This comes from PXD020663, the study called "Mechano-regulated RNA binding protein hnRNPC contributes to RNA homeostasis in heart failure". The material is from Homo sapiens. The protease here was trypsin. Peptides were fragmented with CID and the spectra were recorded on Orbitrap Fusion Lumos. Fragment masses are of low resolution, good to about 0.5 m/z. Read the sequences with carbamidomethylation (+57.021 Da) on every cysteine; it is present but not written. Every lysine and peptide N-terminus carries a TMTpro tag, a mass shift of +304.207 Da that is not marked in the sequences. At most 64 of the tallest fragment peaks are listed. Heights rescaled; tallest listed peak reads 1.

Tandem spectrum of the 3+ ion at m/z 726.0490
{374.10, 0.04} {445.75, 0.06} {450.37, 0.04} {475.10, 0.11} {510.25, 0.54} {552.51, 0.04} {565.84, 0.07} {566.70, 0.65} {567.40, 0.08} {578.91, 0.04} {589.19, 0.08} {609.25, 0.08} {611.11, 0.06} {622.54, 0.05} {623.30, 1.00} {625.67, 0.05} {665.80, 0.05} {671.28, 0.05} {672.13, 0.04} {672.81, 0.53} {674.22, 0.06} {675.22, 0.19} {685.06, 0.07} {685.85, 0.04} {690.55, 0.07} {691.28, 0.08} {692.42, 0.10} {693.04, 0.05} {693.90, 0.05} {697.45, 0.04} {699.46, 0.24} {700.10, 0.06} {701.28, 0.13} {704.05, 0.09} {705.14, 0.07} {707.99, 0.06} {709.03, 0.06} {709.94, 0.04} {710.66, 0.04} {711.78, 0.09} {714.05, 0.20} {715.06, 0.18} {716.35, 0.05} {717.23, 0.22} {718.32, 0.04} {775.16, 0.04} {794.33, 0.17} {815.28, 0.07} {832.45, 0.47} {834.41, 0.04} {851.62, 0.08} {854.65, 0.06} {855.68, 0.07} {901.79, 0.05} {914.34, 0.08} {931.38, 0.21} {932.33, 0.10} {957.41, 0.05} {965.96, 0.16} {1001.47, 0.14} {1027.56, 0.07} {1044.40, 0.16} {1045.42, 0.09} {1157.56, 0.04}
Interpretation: DHLYGEILVNENTQAR
Estimated confidence: 0.99
Alternatives: none close
PTMs: only the fixed ones
Formula: C88[13C]7H151N25[15N]2O31
Theoretical neutral mass: 2175.1245 Da
Bond coverage: 8 of 15
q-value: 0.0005
Protein match: Isoform 6 of Titin (TTN, Q8WZ42-6)
Protein positions: 3821-3836
Protein's organism: Homo sapiens
Measured neutral mass: 2175.125 Da
Fragment matches:
y3 374.10
y4 475.10
b6++ 510.25
b7++ 566.70
y5 589.19
b8++ 623.30
b9++ or y12++ 672.81
y6-NH3 701.28
b11++ 794.33
y7 832.45
b12++ 851.62
y8-NH3 914.34
y8 931.38
y8 isotope 932.33
b14++ 965.96
b15++ or b6-H2O 1001.47
y9 1044.40
y9 isotope 1045.42
y10 1157.56